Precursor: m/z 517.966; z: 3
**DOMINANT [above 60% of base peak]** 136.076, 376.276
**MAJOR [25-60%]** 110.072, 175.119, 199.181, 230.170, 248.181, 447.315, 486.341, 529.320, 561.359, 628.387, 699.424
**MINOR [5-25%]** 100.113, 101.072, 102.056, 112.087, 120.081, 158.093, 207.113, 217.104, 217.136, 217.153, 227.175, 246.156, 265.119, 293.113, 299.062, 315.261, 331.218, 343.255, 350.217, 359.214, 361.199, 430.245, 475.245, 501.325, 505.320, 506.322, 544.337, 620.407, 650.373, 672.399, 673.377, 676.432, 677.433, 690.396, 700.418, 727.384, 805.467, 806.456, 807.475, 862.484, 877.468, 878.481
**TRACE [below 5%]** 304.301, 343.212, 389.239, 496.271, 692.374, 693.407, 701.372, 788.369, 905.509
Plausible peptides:
1. [+229.1629]-EAVVAYENAK[+229.1629], probability 0.99
Monoisotopic mass: 1550.8710 Da
Bonds covered: 9 of 9
Measured neutral mass: 1550.876 Da
Order not shown by the fragments: none
Explained peaks: imm E at 102.056 | imm Y at 136.076 | whole tag at 230.170 | int YE-CO at 265.119 | int YE at 293.113 | a1+ at 331.218 | b1+ at 359.214 | y1+ at 376.276 | b2+ at 430.245 | y2+ at 447.315 | a3+ at 501.325 | b3+ at 529.320 | y3-NH3+ at 544.337 | y3+ at 561.359 | b4+ at 628.387 | y4-H2O+ at 672.399 | y4-NH3+ at 673.377 | y4+ at 690.396 | b5+ at 699.424 | b6+ at 862.484

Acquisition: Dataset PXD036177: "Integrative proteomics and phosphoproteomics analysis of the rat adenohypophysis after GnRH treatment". Origin (species): Rattus norvegicus. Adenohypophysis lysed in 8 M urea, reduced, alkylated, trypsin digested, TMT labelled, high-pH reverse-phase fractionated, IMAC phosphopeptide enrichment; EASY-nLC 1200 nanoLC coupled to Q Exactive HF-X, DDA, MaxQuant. Sample details: material: adenohypophysis; multiplexed conditions: negative control and GnRH (gonadorelin) treated. The sample was digested using trypsin. Fragmentation method: HCD.